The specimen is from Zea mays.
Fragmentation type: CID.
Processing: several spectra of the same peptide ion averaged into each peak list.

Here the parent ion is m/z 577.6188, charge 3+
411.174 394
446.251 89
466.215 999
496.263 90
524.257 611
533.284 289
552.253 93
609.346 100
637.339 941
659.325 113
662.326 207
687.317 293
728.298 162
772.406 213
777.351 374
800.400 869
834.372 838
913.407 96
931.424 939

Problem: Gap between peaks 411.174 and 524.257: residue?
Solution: The separation is 113.083, consistent with leucine or isoleucine (L/I) at residue mass 113.084.

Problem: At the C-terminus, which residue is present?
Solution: Lysine (K).

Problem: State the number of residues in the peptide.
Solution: 15 residues.

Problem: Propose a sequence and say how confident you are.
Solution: IC[+57.0215]HILYPGDESLEGK (99%)

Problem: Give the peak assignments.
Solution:
- 446.251: y4
- 533.284: y5
- 662.326: y6
- 777.351: y7
- 834.372: y8
- 931.424: y9
- 466.215: y9++
- 411.174: b3
- 524.257: b4
- 637.339: b5
- 800.400: b6
- 913.407: y9-H2O
- 496.263: a4
- 609.346: a5
- 772.406: a6

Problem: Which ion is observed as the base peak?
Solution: m/z: 466.215 | Ion: y9++ | Description: the last 9 residues (PGDESLEGK), charge 2+

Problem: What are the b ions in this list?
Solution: b3, b4, b5 and b6.

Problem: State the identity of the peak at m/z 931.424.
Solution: m/z: 931.424 | Ion: y9 | Description: the last 9 residues (PGDESLEGK), charge 1+